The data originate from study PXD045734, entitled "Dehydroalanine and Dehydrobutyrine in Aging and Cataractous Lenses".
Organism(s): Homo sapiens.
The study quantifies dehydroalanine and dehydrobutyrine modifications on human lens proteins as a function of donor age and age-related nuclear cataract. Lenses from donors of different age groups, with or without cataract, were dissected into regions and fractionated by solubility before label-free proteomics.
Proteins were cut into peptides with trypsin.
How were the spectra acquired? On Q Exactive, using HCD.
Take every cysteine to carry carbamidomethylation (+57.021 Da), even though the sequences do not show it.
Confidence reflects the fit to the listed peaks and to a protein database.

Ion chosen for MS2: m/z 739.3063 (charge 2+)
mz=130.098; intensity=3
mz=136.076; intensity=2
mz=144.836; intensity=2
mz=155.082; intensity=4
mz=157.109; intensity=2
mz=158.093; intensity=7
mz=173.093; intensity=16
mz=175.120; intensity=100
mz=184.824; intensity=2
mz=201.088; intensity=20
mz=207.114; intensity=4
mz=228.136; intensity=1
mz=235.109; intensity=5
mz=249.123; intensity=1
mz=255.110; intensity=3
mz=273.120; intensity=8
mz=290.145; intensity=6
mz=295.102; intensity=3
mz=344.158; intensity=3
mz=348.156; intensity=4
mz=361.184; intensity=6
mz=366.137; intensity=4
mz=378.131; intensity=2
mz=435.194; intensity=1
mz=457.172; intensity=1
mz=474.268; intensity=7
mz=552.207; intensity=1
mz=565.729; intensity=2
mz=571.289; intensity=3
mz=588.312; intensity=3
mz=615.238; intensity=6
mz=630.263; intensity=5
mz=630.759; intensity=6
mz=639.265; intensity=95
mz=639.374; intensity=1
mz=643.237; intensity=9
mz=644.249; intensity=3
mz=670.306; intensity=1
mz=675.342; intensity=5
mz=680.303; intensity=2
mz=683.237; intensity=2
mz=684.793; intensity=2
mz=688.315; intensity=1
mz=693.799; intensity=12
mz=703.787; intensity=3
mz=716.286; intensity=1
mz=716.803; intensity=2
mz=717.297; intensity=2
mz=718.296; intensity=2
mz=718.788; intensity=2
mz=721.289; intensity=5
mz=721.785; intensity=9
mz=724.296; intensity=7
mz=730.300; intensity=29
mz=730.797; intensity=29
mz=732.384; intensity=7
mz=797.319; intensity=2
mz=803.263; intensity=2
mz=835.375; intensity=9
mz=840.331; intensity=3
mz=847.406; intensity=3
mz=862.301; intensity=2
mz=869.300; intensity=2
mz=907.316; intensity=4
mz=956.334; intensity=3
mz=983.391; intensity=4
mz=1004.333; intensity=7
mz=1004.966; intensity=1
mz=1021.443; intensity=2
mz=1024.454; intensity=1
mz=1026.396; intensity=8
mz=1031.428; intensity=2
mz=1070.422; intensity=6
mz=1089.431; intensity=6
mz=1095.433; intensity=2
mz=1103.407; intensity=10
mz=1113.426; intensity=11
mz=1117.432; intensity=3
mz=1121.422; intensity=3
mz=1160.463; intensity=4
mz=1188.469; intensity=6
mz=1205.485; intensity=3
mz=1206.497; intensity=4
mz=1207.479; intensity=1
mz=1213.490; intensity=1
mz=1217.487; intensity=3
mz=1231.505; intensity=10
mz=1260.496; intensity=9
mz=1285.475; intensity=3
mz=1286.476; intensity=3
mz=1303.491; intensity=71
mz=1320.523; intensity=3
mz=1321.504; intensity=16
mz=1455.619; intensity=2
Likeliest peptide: unassigned
Neutral mass: 1476.598 Da